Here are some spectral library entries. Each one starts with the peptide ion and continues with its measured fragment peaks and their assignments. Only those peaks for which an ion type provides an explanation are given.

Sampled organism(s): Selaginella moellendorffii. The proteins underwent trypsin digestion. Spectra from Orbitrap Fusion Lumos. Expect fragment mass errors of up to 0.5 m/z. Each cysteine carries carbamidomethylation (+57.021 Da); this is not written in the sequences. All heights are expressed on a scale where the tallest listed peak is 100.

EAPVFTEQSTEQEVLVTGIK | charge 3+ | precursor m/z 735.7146
418.36; 29.6 "y4"
517.48; 48.9 "y5"
526.34; 17.5 "b5-H2O"
630.59; 61.1 "y6"
631.63; 23.0 "y6 iso1"
729.66; 23.9 "y7"
781.35; 35.6 "y14++"
788.55; 39.7 "b14++"
831.87; 77.9 "y15++"
845.11; 57.1 "b15++"
858.74; 60.0 "y8"
894.65; 54.0 "b16++"
905.40; 100.0 "y16++"
964.84; 24.1 "b18-H2O++"
986.76; 37.5 "y9"
987.78; 23.1 "y9 iso1"
1003.34; 17.3 "y18++"
1115.82; 18.6 "y10"
Match confidence: almost certain, 99%

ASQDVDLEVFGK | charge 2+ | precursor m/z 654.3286
501.39; 7.1 "b5"
575.53; 27.1 "y10++"
579.55; 8.3 "y5"
616.66; 6.0 "b6"
645.56; 100.0 "parent-H2O++"
692.63; 12.4 "y6"
729.50; 10.3 "b7"
807.60; 18.5 "y7"
906.54; 10.1 "y8"
1021.80; 20.8 "y9"
1022.61; 9.4 "y9 iso1"
1104.71; 7.1 "b10"
Match confidence: almost certain, 99%

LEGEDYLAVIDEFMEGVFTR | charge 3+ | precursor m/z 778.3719
290.43; 65.0 "y5++"
423.41; 54.1 "y3"
522.54; 30.2 "y4"
579.45; 88.6 "y5"
672.67; 46.3 "y11++"
708.70; 56.6 "y6"
709.60; 20.4 "y6 iso1"
821.70; 26.5 "y7-H2O"
839.61; 27.7 "y7"
840.63; 18.4 "y7 iso1"
886.73; 15.8 "y15-H2O++"
891.66; 17.7 "b8"
906.87; 60.5 "b16++"
955.89; 83.3 "b17++"
990.72; 100.0 "b9"
991.65; 50.5 "b9 iso1"
1020.83; 15.7 "b18-H2O++"
1103.80; 41.3 "b10"
1347.89; 28.6 "b12"
1348.95; 18.6 "b12 iso1"
Match confidence: almost certain, 99%

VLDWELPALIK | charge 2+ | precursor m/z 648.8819
213.24; 5.1 "b2"
328.32; 10.9 "b3"
373.43; 3.1 "y3"
444.47; 2.9 "y4"
485.66; 5.3 "y8++"
486.37; 11.2 "a4"
514.40; 12.7 "b4"
541.50; 49.9 "y5"
542.68; 19.1 "y5 iso1"
599.65; 8.7 "y10++"
615.47; 5.1 "a5"
625.57; 6.9 "b5-H2O"
640.18; 18.4 "parent-H2O++"
654.67; 8.4 "y6"
655.73; 4.6 "y6 iso1"
756.58; 31.4 "b6"
757.54; 6.4 "b6 iso1"
783.71; 58.4 "y7"
784.68; 18.0 "y7 iso1"
924.69; 3.0 "b8"
969.77; 38.7 "y8"
970.76; 17.3 "y8 iso1"
1037.76; 10.0 "b9"
1038.78; 4.3 "b9 iso1"
1084.87; 100.0 "y9"
1085.82; 40.6 "y9 iso1"
1150.84; 13.7 "b10"
1151.85; 5.1 "b10 iso1"
Match confidence: almost certain, 99%

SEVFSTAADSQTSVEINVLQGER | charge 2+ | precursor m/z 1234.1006
489.46; 17.2 "y4"
602.49; 30.5 "y5"
815.59; 100.0 "y7"
816.56; 32.7 "y7 iso1"
928.69; 27.1 "y8"
994.42; 15.3 "y19-H2O++"
1057.81; 96.6 "y9"
1058.87; 50.0 "y9 iso1"
1157.01; 71.8 "y10"
1207.76; 56.0 "b12-NH3"
1243.96; 56.7 "y11"
1244.96; 44.4 "y11 iso1"
1345.01; 52.9 "y12"
1346.15; 20.1 "y12 iso1"
1410.96; 34.3 "b14"
1473.13; 30.9 "y13"
1521.85; 17.7 "b15-H2O"
1560.02; 51.3 "y14"
1675.24; 36.2 "y15"
1746.21; 43.9 "y16"
1817.19; 15.0 "y17"
1866.27; 17.9 "b18"
Match confidence: almost certain, 99%